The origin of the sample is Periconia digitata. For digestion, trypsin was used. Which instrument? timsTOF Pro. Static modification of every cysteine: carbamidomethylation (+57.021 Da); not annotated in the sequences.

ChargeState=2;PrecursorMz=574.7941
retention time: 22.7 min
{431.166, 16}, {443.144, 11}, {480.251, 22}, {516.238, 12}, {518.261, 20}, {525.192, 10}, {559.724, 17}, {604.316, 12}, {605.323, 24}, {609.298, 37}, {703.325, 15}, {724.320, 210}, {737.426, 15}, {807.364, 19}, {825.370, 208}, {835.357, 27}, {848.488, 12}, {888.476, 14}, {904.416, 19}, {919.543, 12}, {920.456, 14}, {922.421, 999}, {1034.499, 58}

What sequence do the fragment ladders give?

The neutral mass is 1147.574 Da for the 2+ precursor at m/z 574.7941.

Reading the y ions from the C-terminus, with water plus a proton (19.018) as the start:
y(n) 480.251: +461.233 = an open gap
y(n) 609.298: +129.047 = E
y(n) 724.320: +115.022 = D
y(n) 825.370: +101.050 = T
y(n) 922.421: +97.051 = P
From the last y ion to the whole peptide (MH+): 226.16 = possibly L/I + L/I

Partial sequence: <gap 226.16>PTDE<gap 461.233>.

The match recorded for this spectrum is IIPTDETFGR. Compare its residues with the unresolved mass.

Gap 226.16 -> II (226.168)
Gap 461.233 -> TFGR (461.239)
Peptide mass: 1147.587 Da (calculated).

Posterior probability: 99%
Ion assignments: 480.251 y4 | 518.261 y9^2 | 609.298 y5 | 724.320 y6 | 807.364 y7-H2O | 825.370 y7 | 904.416 y8-H2O | 922.421 y8